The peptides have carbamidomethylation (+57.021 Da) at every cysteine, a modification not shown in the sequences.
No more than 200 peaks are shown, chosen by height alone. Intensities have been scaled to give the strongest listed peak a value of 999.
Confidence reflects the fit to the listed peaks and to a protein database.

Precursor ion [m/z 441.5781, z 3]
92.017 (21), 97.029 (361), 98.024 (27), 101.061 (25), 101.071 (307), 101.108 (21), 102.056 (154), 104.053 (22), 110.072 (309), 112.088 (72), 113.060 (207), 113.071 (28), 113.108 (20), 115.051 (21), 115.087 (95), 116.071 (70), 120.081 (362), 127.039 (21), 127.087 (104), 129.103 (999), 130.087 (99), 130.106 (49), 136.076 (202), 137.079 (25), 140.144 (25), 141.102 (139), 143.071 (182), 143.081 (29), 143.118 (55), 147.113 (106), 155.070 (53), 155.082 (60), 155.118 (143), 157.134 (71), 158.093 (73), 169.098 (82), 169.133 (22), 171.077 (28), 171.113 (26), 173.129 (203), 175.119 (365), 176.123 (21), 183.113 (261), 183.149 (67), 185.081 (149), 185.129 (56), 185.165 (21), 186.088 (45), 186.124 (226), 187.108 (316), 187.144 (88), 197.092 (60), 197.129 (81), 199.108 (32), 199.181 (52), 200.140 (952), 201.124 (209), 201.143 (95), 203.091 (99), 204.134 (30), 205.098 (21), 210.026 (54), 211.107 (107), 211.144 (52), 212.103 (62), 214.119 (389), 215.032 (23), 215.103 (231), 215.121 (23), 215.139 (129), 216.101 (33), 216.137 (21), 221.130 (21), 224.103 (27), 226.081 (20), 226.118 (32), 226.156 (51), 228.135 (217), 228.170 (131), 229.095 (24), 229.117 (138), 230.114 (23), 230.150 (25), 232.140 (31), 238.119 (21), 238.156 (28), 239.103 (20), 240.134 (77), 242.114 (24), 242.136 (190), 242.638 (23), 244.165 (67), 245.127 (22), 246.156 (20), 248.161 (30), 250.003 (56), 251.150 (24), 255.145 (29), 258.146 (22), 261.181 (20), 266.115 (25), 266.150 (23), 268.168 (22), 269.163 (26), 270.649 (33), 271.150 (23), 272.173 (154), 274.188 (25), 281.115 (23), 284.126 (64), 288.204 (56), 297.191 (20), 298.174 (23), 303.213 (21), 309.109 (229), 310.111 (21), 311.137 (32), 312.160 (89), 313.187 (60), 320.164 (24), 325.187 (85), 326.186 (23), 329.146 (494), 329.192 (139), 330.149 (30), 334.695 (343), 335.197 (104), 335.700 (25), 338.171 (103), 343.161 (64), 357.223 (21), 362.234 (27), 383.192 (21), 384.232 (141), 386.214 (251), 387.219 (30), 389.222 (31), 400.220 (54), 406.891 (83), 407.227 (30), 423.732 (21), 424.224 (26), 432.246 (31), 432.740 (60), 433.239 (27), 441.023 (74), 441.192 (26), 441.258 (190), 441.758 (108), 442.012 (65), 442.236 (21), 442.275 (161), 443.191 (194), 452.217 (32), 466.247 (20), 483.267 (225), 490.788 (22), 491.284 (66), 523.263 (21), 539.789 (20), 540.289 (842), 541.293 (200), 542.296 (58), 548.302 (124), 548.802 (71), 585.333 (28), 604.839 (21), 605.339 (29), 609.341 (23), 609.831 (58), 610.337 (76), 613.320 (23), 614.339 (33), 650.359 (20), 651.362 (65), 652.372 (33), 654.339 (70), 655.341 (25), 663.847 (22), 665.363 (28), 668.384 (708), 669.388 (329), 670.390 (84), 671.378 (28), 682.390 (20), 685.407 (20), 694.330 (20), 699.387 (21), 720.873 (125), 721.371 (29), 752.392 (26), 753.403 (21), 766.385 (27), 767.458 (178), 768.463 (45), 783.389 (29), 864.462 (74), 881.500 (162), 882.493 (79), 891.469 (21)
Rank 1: NLDVNVKGPGPGR (99%)
Modified residues: none
Formula: C56H95N19O18
Calculated mass: 1321.7102 Da
Precursor error: +1.7 ppm
Bond coverage: 12 of 12
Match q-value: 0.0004
Neutral mass: 1321.712 Da
Explained peaks: 101.108 -> imm. K, 112.088 -> imm. R-NH3, 158.093 -> y1-NH3, 175.119 -> y1, 176.123 -> y1 13C, 200.140 -> a2, 201.143 -> a2 13C, 211.107 -> b2-NH3, 212.103 -> internal GPG, 228.135 -> b2, 232.140 -> y2, 242.136 -> y5^2, 242.638 -> y5^2 13C, 270.649 -> y6^2, 271.150 -> y6^2 13C, 313.187 -> internal VNV, 326.186 -> y7-NH3^2, 329.146 -> internal DVN, 329.192 -> y3, 330.149 -> internal DVN 13C, 334.695 -> y7^2, 335.197 -> y7^2 13C, 335.700 -> y7^2 13C2, 343.161 -> b3, 384.232 -> y8^2, 386.214 -> y4, 387.219 -> y4 13C, 424.224 -> b4-H2O, 432.740 -> y9-NH3^2, 433.239 -> y9-NH3^2 13C, 466.247 -> y5-NH3, 483.267 -> y5, 490.788 -> y10^2, 523.263 -> y6-NH3, 539.789 -> y11-NH3^2, 540.289 -> y6, 541.293 -> y6 13C, 542.296 -> y6 13C2, 548.302 -> y11^2, 548.802 -> y11^2 13C, 604.839 -> y12^2, 605.339 -> y12^2 13C, 651.362 -> y7-NH3, 668.384 -> y7, 669.388 -> y7 13C, 670.390 -> y7 13C2, 767.458 -> y8, 768.463 -> y8 13C, 864.462 -> y9-NH3, 881.500 -> y9

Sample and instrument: Proteolysis was carried out with trypsin. Instrument: Q Exactive HF, HCD.